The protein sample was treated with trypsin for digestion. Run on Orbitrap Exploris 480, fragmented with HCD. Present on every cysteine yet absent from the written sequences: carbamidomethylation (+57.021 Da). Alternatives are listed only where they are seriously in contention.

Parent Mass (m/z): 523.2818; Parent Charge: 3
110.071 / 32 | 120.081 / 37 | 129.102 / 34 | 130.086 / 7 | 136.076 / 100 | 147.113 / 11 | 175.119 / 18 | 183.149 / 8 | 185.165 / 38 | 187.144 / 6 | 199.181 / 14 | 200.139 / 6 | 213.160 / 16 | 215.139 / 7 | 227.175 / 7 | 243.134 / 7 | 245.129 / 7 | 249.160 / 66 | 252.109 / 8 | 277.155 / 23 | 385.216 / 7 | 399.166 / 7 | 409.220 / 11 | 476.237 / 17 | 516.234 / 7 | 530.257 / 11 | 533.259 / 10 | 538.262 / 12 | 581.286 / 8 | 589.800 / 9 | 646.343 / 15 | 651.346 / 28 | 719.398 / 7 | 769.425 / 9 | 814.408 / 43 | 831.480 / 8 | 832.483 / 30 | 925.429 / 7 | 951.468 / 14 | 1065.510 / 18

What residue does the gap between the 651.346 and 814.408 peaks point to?
The gap comes to 163.062. The residue that fits is tyrosine (Y), residue mass 163.063.

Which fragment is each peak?
175.119  y1 +R
409.220  y3 +SF
538.262  y4 +E
651.346  y5 +L
814.408  y6 +Y
951.468  y7 +H
476.237  y7 2+
1065.510  y8 +N
533.259  y8 2+
589.800  y9 2+ +L
646.343  y10 2+ +L
277.155  b2 +LY
581.286  y9-NH3 2+
249.160  a2
199.181  int LL-CO
215.139  int LE-CO
227.175  int LL
243.134  int LE
252.109  int NH
110.071  H immonium
120.081  F immonium
136.076  Y immonium

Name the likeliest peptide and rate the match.
LYLLNHYLESFR
Reliability: 99%